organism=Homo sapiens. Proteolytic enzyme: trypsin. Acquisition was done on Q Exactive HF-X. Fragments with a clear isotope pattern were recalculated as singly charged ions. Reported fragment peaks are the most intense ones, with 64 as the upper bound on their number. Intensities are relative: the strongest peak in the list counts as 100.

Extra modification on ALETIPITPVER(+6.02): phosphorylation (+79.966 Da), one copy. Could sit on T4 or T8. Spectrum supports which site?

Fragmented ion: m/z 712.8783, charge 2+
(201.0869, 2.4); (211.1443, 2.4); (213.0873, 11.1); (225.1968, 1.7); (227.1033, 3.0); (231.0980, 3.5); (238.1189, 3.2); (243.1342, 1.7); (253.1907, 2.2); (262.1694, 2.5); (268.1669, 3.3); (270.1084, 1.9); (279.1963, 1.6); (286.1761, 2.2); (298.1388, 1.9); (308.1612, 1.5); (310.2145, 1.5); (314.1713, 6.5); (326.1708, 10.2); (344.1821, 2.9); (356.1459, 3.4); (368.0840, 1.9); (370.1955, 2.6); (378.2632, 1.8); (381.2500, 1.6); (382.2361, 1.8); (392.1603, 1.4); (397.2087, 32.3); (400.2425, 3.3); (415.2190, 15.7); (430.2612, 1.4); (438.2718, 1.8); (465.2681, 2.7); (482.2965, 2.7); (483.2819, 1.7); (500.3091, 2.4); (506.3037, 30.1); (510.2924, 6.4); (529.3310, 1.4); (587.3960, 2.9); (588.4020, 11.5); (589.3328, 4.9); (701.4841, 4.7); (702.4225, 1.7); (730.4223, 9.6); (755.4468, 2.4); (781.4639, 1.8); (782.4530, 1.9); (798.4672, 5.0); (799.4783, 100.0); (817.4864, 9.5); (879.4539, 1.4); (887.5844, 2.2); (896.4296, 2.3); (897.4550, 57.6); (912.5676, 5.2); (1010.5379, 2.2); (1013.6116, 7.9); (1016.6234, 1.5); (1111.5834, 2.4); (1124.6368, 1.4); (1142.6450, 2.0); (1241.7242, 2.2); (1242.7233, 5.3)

The site of modification is T8; the peptide is ALETIPIT(+79.97)PVER(+6.02). Evidence: b4 at 415.2190, y7 at 897.4550 and y8 at 1010.5379. Fits T8. Does not fit T4.

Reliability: 0.99
Peak labels: y7-H3PO4 at 799.4783 | y7 at 897.4550 | b4-H2O at 397.2087 | y4 at 506.3037 | b4 at 415.2190 | ET-H2O internal at 213.0873 | PVE internal at 326.1708 | y9-H3PO4 at 1013.6116 | b3 at 314.1713 | b5-H2O at 510.2924 | y8-H3PO4 at 912.5676 | ET internal at 231.0980 | y7-H3PO4²⁺ at 400.2425 | LET internal at 344.1821 | IP internal at 211.1443 | y9 at 1111.5834 | a3 at 286.1761 | y8 at 1010.5379 | y10-H3PO4 at 1142.6450 | LE internal at 243.1342 | y6-H3PO4 at 702.4225 | PVE-H2O internal at 308.1612 | PIT(+79.97) internal at 392.1603